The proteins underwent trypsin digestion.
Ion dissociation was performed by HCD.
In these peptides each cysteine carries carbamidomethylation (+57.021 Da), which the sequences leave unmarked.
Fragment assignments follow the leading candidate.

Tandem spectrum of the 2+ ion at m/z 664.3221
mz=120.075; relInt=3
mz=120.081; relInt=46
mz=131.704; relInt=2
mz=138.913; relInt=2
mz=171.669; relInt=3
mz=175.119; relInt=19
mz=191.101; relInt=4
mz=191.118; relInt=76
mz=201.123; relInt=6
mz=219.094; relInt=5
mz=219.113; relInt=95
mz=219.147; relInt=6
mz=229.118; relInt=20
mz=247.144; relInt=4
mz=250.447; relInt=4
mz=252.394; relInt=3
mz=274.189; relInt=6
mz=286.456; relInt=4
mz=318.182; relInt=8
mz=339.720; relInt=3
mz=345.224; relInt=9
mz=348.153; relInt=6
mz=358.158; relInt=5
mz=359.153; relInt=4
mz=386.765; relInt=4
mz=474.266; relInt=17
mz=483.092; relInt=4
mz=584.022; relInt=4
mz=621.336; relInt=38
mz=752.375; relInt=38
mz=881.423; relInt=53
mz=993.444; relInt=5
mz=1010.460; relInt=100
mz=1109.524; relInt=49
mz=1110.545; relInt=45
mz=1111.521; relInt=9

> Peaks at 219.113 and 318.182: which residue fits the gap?
The gap equals 99.069 and corresponds to valine (V), which has a residue mass of 99.068.

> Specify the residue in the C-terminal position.
The residue is arginine (R).

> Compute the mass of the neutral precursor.
Evaluating 2 × (m/z − 1.00728) gives 1326.630 Da.

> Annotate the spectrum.
y1 +R (175.119) | y2 +V (274.189) | y3 +A (345.224) | y4 +E (474.266) | y5 +F (621.336) | y6 +M (752.375) | y7 +E (881.423) | y8 +E (1010.460) | y9 +V (1109.524) | b2 +AF (219.113) | b3 +V (318.182) | y8-NH3 (993.444) | a2 (191.118) | internal VE-CO (201.123) | internal FV-CO (219.147) | internal VE (229.118) | internal FV (247.144) | internal FEA (348.153) | internal VEE (358.158) | immonium F (120.081)

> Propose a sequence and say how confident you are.
AFVEEMFEAVR (confidence 99%)

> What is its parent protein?
Microfibril-associated glycoprotein 3 (MFAP3, P55082), residues 250 to 260.

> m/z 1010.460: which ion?
Peak at m/z 1010.460, assigned y8: the last 8 residues (EEMFEAVR), charge 1+.

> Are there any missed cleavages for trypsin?
Missed cleavages: none.